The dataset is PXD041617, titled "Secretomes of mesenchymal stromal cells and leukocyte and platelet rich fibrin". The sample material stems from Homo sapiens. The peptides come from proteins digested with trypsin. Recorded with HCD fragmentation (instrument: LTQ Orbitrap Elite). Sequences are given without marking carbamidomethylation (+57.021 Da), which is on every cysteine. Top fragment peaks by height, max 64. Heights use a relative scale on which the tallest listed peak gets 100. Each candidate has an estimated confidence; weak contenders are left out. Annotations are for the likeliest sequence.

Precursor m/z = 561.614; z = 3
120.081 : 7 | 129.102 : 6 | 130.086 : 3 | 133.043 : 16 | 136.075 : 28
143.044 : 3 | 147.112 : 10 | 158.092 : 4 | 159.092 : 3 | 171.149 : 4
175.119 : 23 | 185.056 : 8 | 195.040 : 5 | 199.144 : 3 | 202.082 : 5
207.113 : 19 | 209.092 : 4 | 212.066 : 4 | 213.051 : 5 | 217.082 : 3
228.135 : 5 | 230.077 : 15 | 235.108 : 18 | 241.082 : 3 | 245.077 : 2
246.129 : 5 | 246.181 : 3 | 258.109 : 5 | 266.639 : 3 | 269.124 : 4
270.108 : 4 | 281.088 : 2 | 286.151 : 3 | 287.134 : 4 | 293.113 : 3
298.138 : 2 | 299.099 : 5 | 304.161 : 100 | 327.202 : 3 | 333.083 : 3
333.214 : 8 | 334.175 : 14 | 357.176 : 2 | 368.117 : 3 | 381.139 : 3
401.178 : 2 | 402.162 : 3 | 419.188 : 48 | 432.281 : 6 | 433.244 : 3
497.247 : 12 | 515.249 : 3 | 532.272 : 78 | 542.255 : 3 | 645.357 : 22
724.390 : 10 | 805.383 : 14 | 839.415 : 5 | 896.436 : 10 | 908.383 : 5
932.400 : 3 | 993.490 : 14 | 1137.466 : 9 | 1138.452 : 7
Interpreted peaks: 129.102 -> y1-H2O | 130.086 -> y1-NH3 | 136.075 -> imm. Y | 147.112 -> y1 | 207.113 -> a2 | 235.108 -> b2 | 246.181 -> y2 | 270.108 -> PGD internal | 327.202 -> VVQ internal | 333.214 -> y3 | 334.175 -> b3 | 357.176 -> VQE internal | 432.281 -> y4 | 433.244 -> b4 | 497.247 -> y9++ | 724.390 -> y6 | 839.415 -> y7 | 896.436 -> y8 | 993.490 -> y9
Suggested sequence: AYVVQEPGDYEVSVK (prob. 0.99)
Modified residues: none; Chemical formula: C76H115N17O26; Monoisotopic mass: 1681.8199 Da; Backbone bonds with an ion: 11 of 14; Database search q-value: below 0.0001; Protein's organism: Homo sapiens; Precursor neutral mass: 1681.820 Da; Order not fixed by the main ion series: A1-Y2, Q5-E6, Y10-E11